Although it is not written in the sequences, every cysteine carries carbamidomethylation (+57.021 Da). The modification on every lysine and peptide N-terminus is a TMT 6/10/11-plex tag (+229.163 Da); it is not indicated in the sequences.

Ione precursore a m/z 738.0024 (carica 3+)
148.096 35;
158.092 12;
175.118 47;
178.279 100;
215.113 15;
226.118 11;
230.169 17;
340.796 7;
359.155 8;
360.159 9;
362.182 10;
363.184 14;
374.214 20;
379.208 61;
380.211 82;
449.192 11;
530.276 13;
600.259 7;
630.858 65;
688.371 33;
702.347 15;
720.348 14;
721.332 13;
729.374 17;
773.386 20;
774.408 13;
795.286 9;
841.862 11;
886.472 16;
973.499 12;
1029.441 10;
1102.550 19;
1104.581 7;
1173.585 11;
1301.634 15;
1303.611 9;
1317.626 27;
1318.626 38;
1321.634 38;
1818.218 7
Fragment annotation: 158.092 is y1-NH3, 175.118 is y1, 230.169 is tag ion, 449.192 is y3, 530.276 is b3, 795.286 is y6, 841.862 is y12^2
Match: NADGDKWGDACDNCR
Reliability: good, 90%
Other contenders: nothing close
Modifications: only the fixed ones
Chemical formula: C83[13C]8H140N26[15N]2O32S2
Precursor mass error: +0.7 ppm
Share of listed intensity explained: 13%
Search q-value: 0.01
Protein: Cartilage oligomeric matrix protein (COMP, A0A8C0TII3)
Neutral mass: 2210.985 Da

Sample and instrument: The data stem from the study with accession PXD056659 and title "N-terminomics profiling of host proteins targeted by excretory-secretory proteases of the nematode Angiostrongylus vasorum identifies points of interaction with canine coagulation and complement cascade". Species in the dataset: Canis lupus familiaris and Angiostrongylus vasorum. The digest was prepared with trypsin. Tandem mass spectra were obtained on Orbitrap Fusion Lumos by means of HCD fragmentation.